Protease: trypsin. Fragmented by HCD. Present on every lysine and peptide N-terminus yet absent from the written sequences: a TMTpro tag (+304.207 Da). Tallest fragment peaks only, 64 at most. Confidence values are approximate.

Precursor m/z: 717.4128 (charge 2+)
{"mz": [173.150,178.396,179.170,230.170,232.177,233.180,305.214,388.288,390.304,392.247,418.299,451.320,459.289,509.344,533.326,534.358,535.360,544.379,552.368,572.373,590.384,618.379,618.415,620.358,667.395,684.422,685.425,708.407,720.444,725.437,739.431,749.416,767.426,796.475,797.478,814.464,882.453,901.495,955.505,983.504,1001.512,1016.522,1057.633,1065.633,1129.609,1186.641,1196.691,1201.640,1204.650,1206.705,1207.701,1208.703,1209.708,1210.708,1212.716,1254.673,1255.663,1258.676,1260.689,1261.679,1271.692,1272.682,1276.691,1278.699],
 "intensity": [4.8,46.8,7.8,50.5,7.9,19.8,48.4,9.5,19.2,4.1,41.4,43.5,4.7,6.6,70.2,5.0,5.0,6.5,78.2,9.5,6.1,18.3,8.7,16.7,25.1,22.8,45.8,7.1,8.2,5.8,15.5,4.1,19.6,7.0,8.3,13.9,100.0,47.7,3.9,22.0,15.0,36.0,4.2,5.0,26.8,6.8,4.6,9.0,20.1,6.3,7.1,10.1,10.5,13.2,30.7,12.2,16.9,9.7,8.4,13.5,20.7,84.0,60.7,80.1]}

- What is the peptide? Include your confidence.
  LDSFDTK
Confidence in the match: 99%

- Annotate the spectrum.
  451.320 = y1 | 552.368 = y2 | 667.395 = y3 | 814.464 = y4 | 901.495 = y5 | 1016.522 = y6 | 418.299 = b1 | 533.326 = b2 | 620.358 = b3 | 767.426 = b4 | 882.453 = b5 | 983.504 = b6 | 534.358 = y2-H2O | 749.416 = b4-H2O | 390.304 = a1 | 739.431 = a4 | 955.505 = a6 | 708.407 = precursor-H2O(2+) | 305.214 = tag ion

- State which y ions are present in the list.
  y1, y2, y3, y4, y5 and y6.

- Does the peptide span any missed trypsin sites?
  Count: 0.

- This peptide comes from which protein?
  Large ribosomal subunit protein bL12m (MNP1, P53163), residues 131 to 137.